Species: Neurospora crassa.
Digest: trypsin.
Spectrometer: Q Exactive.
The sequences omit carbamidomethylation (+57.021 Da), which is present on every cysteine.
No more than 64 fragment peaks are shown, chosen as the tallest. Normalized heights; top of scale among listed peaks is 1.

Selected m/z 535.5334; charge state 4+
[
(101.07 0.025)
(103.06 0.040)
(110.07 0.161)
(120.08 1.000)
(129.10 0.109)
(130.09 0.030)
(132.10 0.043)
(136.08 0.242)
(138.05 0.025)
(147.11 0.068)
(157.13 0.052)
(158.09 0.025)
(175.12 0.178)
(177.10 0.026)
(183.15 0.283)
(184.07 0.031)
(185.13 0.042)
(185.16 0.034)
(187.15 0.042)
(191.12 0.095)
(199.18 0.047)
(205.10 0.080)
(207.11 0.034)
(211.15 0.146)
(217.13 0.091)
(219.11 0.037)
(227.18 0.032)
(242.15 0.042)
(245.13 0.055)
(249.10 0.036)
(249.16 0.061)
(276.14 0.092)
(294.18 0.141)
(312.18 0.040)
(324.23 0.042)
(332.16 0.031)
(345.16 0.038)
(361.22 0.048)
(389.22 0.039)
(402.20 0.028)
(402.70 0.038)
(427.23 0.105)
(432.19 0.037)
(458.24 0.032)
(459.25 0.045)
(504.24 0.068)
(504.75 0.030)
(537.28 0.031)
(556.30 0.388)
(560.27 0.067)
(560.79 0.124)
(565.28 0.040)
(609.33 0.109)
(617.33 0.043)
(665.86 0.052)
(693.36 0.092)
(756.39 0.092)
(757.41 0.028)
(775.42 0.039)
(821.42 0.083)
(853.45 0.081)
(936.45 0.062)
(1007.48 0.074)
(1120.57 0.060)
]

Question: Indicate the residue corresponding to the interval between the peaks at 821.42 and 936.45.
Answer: The observed gap, 115.03, agrees with the residue mass of aspartate (D), 115.03.

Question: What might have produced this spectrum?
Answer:
- FGAIVSSFPILADQHPFHR (99%)

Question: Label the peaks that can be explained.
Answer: 120.08 [immonium F]; 556.30 [y4]; 183.15 [int. PI-CO]; 175.12 [y1]; 110.07 [immonium H]; 211.15 [int. PI]; 560.79 [y9++]; 276.14 [b3]; 693.36 [y5]; 217.13 [int. FP-CO]; 821.42 [y6]; 205.10 [b2]; 1007.48 [y8]; 504.24 [y8++]; 936.45 [y7]; 1120.57 [y9]; 245.13 [int. FP]; 157.13 [int. AI-CO]; 665.86 [y11++]; 361.22 [a4]; 199.18 [int. IL-CO]; 459.25 [y3]; 617.33 [y10++]; 242.15 [int. GAI]; 185.13 [int. AI]; 324.23 [int. PIL]; 312.18 [y2]; 389.22 [b4]; 402.70 [y6-NH3++]; 227.18 [int. IL]; 332.16 [int. SFP]; 177.10 [a2]; 101.07 [immonium Q]; 158.09 [y1-NH3]

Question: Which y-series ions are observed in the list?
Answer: y1, y2, y3, y4, y5, y6, y7, y8, y9, y10 and y11.

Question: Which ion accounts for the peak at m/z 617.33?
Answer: The signal at m/z 617.33 is annotated y10++: the last 10 residues (ILADQHPFHR), charge 2+.